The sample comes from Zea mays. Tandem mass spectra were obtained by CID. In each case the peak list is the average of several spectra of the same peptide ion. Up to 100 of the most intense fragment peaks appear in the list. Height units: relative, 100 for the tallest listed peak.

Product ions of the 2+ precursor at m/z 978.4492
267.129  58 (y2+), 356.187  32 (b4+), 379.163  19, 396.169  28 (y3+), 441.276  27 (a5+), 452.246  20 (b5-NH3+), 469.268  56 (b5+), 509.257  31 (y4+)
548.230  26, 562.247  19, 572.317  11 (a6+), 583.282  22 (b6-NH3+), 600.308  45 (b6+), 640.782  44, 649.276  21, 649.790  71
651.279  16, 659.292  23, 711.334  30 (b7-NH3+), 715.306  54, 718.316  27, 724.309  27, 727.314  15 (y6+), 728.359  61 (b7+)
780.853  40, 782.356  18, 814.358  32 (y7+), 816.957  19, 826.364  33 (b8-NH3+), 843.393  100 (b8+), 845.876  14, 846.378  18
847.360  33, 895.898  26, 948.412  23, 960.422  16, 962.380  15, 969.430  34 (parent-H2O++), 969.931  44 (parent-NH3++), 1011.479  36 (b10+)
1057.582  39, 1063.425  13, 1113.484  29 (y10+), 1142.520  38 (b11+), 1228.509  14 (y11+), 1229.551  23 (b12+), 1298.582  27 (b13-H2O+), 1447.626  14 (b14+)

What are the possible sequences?
1. LGNALMQDPAMSSMLETF - 99%

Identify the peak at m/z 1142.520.
The peak at m/z 1142.520 is the ion b11+, which here means the first 11 residues (LGNALMQDPAM), charge 1+.